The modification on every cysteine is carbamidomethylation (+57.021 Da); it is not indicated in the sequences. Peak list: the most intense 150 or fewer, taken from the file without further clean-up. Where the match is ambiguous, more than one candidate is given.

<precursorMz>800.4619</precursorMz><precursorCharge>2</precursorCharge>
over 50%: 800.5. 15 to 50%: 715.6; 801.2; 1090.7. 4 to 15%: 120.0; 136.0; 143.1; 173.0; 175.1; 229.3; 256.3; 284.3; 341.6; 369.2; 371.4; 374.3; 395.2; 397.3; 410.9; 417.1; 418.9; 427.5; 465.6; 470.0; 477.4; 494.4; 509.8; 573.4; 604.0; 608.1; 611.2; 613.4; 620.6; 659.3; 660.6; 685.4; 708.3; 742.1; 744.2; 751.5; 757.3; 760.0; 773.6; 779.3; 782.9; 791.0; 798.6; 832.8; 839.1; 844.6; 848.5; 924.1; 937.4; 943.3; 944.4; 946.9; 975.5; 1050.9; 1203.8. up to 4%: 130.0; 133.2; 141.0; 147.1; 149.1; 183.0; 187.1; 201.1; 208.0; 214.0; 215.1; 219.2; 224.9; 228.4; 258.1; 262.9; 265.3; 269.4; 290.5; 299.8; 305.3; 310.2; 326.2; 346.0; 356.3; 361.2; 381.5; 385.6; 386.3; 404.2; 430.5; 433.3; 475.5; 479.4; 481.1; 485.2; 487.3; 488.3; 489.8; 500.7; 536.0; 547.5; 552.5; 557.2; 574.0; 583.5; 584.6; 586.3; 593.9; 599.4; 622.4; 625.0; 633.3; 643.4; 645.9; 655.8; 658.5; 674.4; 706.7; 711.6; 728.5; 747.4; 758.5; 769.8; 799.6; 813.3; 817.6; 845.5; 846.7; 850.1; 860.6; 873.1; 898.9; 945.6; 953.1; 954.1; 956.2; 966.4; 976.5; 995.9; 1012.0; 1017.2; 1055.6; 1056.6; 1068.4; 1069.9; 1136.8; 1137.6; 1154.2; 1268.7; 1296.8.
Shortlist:
#1 IGLLLDMALKDLER, probability 99%
Elemental formula: C71H126N18O21S | Precursor error: +1.7 ppm | Bonds covered: 11 of 13 | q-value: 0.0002 | Source protein: DNA-directed RNA polymerase subunit beta' (rpoC, A9W8N9) | Protein positions: 125-138 | Species: Methylorubrum extorquens | Order not fixed by the main ion series: I1-G2, K10-D11
Fragment annotation: 175.1 (y1), 417.1 (y3), 660.6 (y5), 773.6 (y6), 844.6 (y7), 975.5 (y8), 1090.7 (y9), 1203.8 (y10), 659.3 (y11^2), 715.6 (y12^2), 284.3 (b3), 397.3 (b4), 1296.8 (b12), 143.1 (a2), 256.3 (a3), 845.5 (y7 M+1), 976.5 (y8 M+1)

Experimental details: Material from Methylorubrum extorquens PA1 was analysed. Conditions of this sample: strain: PA1; material: bacterial cells. Protein cleavage by trypsin. Instrument and fragmentation method: Orbitrap Fusion, HCD. Fragment m/z values are accurate only to about 0.5.